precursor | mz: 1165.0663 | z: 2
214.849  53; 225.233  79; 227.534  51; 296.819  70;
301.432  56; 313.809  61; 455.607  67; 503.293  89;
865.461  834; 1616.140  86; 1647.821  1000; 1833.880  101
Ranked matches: {"WATHGEPSYLNAHPHQSALGR": "60%", "none of these": "40%"}
Neutral mass: 2328.118 Da
Fragment assignments: 503.293 = y5+ | 865.461 = y8+ | 1647.821 = y15+ | 1833.880 = y17+

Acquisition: The sample: organism: Bacillus sp. Protease: trypsin.